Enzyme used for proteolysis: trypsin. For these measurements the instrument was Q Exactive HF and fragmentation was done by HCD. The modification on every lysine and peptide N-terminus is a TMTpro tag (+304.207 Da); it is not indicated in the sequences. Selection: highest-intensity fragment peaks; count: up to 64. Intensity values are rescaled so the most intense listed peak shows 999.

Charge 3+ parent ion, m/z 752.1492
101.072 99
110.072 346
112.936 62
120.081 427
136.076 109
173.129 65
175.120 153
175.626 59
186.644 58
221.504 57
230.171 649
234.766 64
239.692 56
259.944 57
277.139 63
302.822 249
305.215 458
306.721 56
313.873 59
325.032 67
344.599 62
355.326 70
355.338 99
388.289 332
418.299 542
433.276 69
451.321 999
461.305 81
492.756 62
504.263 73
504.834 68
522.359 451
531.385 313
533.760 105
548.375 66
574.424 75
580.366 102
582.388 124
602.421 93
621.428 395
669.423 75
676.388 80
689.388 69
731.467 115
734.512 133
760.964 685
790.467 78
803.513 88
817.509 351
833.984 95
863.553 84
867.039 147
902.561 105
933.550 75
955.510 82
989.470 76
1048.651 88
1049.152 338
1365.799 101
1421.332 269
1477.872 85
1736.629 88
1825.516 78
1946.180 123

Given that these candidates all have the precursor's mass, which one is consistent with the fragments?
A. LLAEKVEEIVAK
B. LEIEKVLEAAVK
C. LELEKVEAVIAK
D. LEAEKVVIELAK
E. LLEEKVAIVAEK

A

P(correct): 99%
Fragment annotation:
y1	451.32
b8^2+	760.96
b1	418.30
whole tag	305.22
y2	522.36
y3	621.43
b9^2+	817.51
b2	531.39
b10^2+	867.04
y4	734.51
b5^2+	582.39
b4	731.47
b11^2+	902.56
b3	602.42
y5	863.55
int. EKVE	790.47
a3	574.42